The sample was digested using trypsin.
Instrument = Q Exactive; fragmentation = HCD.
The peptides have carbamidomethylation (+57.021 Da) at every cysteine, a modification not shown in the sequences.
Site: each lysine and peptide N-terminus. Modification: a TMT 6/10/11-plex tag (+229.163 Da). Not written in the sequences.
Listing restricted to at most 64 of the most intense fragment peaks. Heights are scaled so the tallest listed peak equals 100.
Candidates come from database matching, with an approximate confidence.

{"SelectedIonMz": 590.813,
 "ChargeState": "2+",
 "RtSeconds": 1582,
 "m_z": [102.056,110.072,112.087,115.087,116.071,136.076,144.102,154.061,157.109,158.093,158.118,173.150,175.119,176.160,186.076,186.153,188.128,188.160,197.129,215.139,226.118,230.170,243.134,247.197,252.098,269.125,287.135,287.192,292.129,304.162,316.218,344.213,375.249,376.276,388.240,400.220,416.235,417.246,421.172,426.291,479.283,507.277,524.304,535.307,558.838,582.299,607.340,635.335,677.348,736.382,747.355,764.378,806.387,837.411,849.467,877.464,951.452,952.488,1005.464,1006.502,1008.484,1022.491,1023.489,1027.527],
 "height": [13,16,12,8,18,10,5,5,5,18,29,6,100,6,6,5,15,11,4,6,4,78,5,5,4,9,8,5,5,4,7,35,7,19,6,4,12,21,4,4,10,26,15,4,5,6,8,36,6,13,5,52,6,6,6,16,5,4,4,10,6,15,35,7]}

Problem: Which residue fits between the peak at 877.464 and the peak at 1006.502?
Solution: A difference of 129.038 is observed; it matches glutamate (E), residue mass 129.043.

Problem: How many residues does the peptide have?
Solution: It contains 7 residues.

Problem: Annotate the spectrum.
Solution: y1 (175.12); tag ion (230.17); b4 (764.38); b3 (635.34); b1 (344.21); b2 (507.28); y3 (417.25); y1-17 (158.09); b5 (877.46); Imm-E (102.06); a4 (736.38); Imm-R-17 (112.09); a2 (479.28); b6 (1006.50); Imm-Y (136.08); a3 (607.34); y2-17 (287.14); a1 (316.22); precursor-17^2 (582.30); y6 (837.41); internal-EL-28 (215.14); a5 (849.47); internal-YQ (292.13); internal-EL (243.13); b4-17 (747.36); y1-18 (157.11); internal-YQE (421.17); y2 (304.16); y3-17 (400.22)

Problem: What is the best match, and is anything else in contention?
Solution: NYQELER
Estimated probability: 99%
Could also be: none close

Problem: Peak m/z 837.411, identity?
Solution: Identity of m/z 837.411: y6 - the last 6 residues (YQELER), charge 1+.

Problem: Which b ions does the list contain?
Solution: b1, b2, b3, b4, b5 and b6.

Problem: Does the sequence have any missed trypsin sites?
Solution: No site was missed.